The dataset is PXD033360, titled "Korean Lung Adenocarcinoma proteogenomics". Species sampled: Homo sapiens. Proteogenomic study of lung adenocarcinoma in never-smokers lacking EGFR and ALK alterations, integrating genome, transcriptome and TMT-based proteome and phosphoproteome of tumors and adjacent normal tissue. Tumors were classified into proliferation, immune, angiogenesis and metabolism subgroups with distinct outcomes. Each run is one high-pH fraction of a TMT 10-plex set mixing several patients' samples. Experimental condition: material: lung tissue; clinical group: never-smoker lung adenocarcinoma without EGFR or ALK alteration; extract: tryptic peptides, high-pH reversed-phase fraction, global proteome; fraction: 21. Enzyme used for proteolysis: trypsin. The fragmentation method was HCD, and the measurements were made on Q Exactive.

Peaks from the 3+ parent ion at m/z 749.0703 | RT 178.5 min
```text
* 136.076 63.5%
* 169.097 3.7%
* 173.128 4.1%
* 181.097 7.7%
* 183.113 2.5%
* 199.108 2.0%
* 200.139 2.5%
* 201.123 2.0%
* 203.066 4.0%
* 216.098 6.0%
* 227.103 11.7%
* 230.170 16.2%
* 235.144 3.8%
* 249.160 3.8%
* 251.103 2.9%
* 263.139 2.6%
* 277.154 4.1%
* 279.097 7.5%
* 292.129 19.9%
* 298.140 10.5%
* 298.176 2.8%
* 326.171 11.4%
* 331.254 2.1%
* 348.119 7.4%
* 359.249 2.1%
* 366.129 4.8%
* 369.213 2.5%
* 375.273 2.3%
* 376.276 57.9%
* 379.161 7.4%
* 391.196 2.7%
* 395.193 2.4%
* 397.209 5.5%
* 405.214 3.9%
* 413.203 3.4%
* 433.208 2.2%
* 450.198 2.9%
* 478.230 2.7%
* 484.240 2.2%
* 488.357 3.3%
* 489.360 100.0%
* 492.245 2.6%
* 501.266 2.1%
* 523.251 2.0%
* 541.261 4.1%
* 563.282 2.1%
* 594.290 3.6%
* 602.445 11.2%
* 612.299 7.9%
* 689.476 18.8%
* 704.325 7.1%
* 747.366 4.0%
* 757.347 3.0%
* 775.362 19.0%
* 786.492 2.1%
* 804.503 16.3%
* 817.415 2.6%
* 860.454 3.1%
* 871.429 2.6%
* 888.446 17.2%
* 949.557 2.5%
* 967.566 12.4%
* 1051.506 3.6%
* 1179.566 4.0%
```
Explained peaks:
489.360	y2+
136.076	immonium Y
376.276	y1+
292.129	internal QY
775.362	b7+
689.476	y4+
888.446	b8+
804.503	y5+
230.170	cleaved tag
967.566	y6+
227.103	internal PE
326.171	internal PEV
602.445	y3+
298.140	b3+
612.299	b6+
279.097	internal YD
379.161	internal SQY
348.119	internal YDS-H2O
704.325	internal PEVSQY
216.098	internal SQ
397.209	b4+
366.129	internal YDS
541.261	internal PEVSQ
173.128	internal SI-CO
277.154	internal YI
203.066	internal DS
747.366	a7+
1179.566	b10+
405.214	internal QYI
235.144	internal VY-CO
249.160	internal YI-CO
169.097	b2+
1051.506	b9+
594.290	b6-H2O+
413.203	internal PEVS
860.454	a8+
757.347	b7-H2O+
251.103	internal YD-CO
478.230	internal VSQY
391.196	internal YQV
263.139	internal VY
492.245	internal SQYI
369.213	a4+
183.113	internal SI-H2O
949.557	y6-H2O+
484.240	b5+
359.249	y1-NH3+
786.492	y5-H2O+
199.108	internal PE-CO
201.123	internal SI
Shortlist:
1. APEVSQYIYQVYDSILK(tmt) [0.99]
PTMs: a TMT 6/10/11-plex tag on K17 | Formula: C102[13C]4H162N21[15N]O31 | Calculated monoisotopic mass: 2244.1881 Da | Mass error: +0.4 ppm | Intensity explained: 93% | Bonds covered: 15 of 16 | From protein: AP-2 complex subunit beta (AP2B1, P63010) | Neutral mass: 2244.189 Da | Residues whose order the peaks leave open: A1-P2